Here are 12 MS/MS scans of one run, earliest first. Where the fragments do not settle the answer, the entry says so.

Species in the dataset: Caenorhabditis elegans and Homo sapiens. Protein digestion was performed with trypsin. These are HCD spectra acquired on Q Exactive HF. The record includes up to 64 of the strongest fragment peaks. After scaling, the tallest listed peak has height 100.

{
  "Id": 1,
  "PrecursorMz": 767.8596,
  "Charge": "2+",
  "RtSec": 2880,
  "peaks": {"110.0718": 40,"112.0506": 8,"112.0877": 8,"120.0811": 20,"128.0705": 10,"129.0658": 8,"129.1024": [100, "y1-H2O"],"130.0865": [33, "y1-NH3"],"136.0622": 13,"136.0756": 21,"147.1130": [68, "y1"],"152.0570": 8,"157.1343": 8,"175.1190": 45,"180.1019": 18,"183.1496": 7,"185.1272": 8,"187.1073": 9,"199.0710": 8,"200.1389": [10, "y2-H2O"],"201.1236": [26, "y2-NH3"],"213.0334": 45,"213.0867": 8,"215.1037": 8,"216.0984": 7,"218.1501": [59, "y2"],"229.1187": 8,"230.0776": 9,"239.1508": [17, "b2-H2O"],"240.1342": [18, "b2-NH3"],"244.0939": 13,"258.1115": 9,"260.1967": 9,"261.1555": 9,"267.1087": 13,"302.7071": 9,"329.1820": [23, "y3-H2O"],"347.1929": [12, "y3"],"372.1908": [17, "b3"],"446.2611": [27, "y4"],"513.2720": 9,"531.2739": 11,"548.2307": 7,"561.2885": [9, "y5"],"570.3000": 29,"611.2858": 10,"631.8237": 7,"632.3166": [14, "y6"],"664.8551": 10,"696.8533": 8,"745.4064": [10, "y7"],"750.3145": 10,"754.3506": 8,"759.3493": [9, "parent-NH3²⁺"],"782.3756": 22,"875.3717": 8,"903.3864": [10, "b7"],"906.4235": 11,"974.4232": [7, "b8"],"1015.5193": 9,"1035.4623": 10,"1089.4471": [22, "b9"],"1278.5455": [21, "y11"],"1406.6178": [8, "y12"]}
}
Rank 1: KQDQ(deam)EC(cam)LADVEAK, about even, 50%

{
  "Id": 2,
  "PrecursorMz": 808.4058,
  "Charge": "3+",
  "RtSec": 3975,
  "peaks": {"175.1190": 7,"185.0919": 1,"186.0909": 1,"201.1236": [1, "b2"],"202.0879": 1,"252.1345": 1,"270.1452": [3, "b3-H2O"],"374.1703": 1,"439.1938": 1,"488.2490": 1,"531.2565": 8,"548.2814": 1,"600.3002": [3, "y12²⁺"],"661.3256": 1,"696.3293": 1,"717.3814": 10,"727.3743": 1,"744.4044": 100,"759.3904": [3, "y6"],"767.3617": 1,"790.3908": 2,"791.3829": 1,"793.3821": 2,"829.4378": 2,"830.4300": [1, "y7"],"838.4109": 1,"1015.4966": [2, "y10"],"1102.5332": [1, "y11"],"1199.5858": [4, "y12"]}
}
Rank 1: LSSVPSGGSAPAAAAPSGGAAPK(cm)AEEK, less likely, 35%

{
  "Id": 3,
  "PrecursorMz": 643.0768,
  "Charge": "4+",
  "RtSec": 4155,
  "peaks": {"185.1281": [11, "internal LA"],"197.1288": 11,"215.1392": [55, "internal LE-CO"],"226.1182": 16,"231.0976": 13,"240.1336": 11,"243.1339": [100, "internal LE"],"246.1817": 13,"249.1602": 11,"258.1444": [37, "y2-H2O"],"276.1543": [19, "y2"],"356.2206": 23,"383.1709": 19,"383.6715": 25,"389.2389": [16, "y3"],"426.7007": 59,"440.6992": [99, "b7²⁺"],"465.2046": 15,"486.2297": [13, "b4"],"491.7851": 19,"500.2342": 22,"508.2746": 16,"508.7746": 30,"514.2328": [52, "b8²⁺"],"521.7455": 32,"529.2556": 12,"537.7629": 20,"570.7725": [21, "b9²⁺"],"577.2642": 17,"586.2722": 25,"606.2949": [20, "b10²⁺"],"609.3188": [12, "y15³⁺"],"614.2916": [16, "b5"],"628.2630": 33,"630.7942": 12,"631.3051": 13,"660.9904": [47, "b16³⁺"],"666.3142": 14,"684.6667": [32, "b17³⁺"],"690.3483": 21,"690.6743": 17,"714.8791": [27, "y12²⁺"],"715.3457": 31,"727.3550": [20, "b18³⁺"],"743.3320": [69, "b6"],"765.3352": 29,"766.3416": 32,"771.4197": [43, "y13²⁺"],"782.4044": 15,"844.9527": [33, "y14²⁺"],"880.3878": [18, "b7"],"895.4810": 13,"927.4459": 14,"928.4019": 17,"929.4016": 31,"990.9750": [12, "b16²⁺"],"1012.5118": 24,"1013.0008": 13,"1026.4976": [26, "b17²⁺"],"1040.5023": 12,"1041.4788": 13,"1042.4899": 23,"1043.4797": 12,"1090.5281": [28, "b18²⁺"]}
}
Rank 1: AREEQEHFLAVQREEQAQLEK selected as M+1, almost certain, 99%

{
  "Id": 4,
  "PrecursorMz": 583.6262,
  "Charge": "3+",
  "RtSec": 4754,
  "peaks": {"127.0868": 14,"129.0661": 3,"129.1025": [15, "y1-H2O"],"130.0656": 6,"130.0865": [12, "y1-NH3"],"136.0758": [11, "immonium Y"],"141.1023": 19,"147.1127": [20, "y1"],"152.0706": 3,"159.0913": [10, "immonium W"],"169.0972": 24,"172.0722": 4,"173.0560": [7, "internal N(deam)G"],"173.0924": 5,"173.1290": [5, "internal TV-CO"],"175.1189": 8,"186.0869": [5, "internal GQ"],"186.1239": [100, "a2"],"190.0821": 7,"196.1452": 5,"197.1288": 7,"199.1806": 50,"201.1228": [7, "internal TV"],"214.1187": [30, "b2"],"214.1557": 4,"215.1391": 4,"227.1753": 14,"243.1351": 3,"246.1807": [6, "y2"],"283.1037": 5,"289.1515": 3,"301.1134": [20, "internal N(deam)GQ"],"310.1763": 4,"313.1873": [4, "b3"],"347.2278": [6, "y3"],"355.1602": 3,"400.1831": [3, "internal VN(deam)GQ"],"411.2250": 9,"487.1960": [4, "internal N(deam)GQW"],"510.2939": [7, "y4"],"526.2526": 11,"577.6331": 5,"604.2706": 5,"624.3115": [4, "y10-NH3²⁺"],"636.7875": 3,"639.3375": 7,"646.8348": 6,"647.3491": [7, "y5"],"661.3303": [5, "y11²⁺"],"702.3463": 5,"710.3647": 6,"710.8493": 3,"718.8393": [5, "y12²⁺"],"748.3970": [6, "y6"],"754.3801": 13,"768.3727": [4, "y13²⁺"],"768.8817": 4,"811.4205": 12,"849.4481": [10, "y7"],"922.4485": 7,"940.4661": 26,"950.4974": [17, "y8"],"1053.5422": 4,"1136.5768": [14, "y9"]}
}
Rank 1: NVVN(deam)GQWTTTHYTVK, almost certain, 99%

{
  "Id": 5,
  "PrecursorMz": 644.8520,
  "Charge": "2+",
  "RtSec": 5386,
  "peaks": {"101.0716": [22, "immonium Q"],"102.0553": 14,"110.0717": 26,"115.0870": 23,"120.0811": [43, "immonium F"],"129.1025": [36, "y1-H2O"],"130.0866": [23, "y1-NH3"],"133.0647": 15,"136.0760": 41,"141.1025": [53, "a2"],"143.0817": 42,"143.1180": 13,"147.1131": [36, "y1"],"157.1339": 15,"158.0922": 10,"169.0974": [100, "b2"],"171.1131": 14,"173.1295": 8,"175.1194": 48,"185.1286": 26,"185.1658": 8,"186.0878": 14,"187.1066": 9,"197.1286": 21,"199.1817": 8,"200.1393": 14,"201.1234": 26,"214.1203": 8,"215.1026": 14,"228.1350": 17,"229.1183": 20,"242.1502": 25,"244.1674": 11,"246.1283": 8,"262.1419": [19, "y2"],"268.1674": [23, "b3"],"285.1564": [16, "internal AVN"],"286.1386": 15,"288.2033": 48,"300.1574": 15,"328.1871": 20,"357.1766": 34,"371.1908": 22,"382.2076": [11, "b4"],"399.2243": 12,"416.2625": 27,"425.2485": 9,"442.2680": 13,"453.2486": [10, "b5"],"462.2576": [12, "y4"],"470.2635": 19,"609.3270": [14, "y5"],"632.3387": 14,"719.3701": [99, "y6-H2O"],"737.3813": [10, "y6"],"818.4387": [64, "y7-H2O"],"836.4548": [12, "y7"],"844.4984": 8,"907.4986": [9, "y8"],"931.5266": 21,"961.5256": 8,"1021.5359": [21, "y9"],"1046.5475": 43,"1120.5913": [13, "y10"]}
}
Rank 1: PAVNAVQFTVDK, almost certain, 99%

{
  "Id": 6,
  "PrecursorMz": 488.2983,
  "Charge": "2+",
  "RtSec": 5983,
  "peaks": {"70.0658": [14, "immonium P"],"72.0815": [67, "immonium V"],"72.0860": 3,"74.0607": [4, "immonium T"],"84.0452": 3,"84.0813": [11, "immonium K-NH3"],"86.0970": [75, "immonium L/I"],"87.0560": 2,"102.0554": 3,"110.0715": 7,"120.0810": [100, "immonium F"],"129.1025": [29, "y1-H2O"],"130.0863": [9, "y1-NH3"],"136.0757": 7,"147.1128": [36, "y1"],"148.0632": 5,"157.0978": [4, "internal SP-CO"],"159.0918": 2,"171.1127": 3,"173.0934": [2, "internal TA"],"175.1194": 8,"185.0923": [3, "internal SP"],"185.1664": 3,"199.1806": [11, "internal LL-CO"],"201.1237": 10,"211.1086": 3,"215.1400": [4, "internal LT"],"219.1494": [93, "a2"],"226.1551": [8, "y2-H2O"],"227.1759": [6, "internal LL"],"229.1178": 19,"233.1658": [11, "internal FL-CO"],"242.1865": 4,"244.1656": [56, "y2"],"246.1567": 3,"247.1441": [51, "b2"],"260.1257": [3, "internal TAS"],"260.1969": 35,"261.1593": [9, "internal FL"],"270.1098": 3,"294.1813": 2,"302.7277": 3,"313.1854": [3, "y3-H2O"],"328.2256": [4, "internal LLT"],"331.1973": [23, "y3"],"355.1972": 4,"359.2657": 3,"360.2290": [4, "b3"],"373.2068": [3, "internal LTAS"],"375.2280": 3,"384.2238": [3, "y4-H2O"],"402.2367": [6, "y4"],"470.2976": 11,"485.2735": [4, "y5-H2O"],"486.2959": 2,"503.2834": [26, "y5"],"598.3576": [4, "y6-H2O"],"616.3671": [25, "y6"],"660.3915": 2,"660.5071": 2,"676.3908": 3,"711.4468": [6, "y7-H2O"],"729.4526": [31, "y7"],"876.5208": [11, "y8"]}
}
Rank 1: VFLLTASPK, almost certain, 99%

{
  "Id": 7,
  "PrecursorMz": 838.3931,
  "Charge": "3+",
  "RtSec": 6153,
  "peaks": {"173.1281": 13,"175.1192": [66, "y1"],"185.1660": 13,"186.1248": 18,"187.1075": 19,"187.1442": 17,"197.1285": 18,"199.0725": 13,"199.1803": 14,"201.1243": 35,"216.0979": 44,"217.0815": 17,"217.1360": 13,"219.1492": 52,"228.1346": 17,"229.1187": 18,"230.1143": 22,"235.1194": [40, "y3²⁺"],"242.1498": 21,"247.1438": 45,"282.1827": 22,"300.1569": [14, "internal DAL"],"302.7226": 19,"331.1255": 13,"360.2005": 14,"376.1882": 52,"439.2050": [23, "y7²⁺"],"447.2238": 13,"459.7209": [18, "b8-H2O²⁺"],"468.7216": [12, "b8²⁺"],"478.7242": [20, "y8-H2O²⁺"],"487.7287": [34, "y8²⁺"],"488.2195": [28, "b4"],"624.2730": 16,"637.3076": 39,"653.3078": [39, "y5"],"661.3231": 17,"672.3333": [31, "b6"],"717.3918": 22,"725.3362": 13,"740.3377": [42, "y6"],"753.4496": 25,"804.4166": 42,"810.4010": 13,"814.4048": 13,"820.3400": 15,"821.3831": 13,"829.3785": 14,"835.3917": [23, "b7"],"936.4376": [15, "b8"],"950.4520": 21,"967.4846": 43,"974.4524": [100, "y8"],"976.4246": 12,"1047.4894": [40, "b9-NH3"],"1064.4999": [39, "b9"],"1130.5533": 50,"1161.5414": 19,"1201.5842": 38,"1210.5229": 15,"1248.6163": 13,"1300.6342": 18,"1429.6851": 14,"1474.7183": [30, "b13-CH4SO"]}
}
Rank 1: RTDDALYTQIM(ox)VDPHSPSMYR selected as M+1, almost certain, 99%

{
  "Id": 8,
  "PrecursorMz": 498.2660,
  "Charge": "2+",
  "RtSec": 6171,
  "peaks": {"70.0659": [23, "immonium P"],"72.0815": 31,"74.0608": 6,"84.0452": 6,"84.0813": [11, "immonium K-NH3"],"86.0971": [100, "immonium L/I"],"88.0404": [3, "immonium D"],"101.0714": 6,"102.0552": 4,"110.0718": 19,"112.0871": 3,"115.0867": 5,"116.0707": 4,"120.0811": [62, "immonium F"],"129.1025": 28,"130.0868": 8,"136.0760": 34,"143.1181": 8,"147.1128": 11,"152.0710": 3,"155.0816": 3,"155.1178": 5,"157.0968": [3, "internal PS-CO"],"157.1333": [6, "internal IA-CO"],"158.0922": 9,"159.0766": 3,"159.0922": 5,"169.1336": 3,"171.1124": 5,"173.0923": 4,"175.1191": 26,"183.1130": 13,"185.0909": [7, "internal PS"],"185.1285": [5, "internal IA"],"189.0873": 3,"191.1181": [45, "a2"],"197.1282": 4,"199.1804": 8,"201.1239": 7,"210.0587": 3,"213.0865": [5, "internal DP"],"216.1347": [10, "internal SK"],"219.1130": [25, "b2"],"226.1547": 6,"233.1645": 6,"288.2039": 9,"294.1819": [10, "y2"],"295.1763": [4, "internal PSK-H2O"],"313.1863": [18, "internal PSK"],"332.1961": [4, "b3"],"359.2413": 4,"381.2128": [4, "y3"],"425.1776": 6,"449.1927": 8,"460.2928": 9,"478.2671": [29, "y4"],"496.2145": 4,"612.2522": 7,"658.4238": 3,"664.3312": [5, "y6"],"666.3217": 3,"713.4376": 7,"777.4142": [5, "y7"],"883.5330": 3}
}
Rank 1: AFIADPSKF, about even, 60%

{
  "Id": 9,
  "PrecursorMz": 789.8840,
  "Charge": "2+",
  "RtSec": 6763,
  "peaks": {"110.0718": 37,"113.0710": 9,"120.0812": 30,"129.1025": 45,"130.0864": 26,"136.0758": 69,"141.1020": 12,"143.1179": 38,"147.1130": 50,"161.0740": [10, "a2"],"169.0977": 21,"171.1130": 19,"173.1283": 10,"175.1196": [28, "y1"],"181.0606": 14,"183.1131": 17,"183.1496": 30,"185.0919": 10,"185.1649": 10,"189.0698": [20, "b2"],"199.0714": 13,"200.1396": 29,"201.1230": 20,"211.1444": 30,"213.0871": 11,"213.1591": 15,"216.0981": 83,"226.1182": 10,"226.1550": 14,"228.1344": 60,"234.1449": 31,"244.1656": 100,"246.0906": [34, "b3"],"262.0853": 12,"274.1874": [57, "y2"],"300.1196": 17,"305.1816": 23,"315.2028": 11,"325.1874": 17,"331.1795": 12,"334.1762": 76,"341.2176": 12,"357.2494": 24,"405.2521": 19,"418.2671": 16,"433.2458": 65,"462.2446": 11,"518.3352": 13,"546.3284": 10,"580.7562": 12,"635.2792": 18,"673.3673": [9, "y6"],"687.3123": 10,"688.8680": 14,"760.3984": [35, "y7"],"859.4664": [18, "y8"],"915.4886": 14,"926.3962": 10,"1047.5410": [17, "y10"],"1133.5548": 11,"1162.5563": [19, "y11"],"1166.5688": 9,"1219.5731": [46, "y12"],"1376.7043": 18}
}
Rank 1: GMGIGN(deam)GMVSAVNDVR selected as M+1, highly likely, 85%

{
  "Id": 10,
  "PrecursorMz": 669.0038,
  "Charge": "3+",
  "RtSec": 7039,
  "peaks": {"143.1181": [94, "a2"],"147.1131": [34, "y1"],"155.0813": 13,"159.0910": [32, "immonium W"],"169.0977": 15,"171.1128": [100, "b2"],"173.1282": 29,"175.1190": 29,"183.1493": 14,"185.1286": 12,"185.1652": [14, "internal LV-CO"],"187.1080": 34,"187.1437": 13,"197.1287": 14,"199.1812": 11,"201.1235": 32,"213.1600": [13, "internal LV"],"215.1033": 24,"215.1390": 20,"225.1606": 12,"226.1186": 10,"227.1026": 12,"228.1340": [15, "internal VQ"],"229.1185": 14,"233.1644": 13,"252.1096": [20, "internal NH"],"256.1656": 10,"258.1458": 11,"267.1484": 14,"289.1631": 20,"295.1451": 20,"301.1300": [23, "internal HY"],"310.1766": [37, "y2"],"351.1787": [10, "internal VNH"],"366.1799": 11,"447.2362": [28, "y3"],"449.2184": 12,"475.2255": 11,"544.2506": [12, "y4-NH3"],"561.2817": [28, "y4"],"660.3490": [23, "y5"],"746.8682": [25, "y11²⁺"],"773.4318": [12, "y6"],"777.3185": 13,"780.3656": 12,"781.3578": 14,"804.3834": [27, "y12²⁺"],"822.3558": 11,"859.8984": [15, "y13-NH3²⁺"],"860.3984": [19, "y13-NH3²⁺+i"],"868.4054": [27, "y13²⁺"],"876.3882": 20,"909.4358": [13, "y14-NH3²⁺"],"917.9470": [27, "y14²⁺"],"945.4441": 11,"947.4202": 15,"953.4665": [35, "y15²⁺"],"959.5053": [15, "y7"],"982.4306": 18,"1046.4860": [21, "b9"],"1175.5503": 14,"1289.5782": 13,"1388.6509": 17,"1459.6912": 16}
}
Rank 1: VAVQDDRFDWLVNHYK, almost certain, 99%

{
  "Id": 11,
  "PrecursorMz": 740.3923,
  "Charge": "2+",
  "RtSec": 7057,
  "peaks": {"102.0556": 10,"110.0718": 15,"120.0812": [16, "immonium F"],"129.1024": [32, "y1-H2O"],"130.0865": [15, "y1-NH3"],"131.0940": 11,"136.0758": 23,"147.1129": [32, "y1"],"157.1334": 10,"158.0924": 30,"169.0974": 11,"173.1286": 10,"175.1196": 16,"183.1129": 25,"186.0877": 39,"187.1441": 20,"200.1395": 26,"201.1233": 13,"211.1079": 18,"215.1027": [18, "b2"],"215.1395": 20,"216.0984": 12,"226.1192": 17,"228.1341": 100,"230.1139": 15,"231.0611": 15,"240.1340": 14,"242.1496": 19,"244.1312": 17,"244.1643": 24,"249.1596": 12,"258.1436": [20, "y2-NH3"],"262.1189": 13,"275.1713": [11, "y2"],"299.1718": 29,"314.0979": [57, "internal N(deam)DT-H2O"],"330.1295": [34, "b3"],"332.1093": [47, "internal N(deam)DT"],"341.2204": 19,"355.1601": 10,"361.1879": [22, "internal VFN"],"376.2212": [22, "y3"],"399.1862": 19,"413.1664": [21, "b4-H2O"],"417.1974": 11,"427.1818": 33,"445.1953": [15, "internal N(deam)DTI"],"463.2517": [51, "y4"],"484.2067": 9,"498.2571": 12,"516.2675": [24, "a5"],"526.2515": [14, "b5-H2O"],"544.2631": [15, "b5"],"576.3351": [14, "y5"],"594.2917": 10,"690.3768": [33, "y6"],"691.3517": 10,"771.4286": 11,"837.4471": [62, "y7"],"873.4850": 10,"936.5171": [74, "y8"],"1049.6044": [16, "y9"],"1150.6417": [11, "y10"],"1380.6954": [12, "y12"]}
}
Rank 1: VN(deam)DTIVFNISTQK, almost certain, 99%

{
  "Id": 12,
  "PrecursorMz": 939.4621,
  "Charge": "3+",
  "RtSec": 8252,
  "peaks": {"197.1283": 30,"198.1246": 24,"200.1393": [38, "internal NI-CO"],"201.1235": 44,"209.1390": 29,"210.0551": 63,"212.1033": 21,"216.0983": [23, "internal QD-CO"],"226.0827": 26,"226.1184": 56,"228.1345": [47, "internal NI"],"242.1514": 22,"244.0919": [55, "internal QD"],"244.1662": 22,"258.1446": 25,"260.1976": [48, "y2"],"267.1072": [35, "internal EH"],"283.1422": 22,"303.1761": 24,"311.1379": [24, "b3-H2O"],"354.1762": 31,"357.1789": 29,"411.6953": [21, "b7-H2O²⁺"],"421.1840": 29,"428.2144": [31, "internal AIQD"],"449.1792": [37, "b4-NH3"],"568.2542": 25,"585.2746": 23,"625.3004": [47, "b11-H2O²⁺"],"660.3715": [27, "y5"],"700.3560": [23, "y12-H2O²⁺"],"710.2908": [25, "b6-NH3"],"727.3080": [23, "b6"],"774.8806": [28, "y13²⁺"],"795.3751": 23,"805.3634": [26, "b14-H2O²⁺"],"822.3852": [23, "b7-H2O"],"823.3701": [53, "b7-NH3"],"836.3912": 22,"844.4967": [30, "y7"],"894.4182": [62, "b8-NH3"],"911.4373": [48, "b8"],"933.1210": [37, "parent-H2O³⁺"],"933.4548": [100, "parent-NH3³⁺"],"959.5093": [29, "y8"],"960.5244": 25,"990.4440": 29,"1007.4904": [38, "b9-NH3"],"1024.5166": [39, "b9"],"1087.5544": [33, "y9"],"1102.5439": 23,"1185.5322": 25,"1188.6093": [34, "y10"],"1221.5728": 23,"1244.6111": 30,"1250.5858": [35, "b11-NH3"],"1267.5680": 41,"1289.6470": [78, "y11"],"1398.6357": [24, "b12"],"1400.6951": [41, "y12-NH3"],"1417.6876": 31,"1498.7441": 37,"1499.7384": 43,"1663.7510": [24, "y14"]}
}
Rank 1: QAEHFNIAIQDMQTTQDALRDELK selected as M+1, highly likely, 90%; or QAEHFNIAIQ(deam)DMQTTQDALRDELK, less likely, 5%
The 1 Da shift has two readings: isotope or deamidation.